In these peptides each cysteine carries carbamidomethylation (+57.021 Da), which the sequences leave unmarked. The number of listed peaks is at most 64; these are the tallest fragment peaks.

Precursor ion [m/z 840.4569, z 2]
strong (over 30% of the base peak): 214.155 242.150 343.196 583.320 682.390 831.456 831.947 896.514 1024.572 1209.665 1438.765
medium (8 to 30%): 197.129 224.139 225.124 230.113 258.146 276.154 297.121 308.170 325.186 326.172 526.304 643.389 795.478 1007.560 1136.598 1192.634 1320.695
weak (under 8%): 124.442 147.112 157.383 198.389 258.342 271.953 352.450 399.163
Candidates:
#1 QLTQGQQTLVGHLEK (secure)
Elemental formula: C72H122N22O24
Mass error: -0.6 ppm
Cleavages seen: 11 of 14
Protein's organism: Trichoplusia ni
Measured neutral mass: 1678.899 Da
Annotated peaks: 1209.665 -> y11; 583.320 -> y5; 214.155 -> a2; 831.456 -> prec-H2O^2+; 1438.765 -> y13; 896.514 -> y8; 242.150 -> b2; 682.390 -> y6; 831.947 -> prec-NH3^2+; 343.196 -> b3; 1024.572 -> y9; 325.186 -> b3-H2O; 326.172 -> b3-NH3; 1320.695 -> y12-NH3; 1136.598 -> b11-H2O; 1007.560 -> y9-NH3; 526.304 -> y4; 308.170 -> internal GHL; 224.139 -> b2-H2O; 230.113 -> internal TQ; 1192.634 -> y11-NH3; 258.146 -> y2-H2O; 276.154 -> y2; 795.478 -> y7; 225.124 -> b2-NH3; 147.112 -> y1

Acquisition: The study covers Spodoptera frugiperda and Trichoplusia ni. Recorded for this sample: strain: High Five; material: cells; extract: tryptic peptides, high pH reversed-phase prefractionated; method: MaxQuant Andromeda peak list, HCD FTMS. Protein digestion was performed with trypsin. Multiply charged fragments may be listed at their singly charged m/z, since the data were charge-deconvoluted.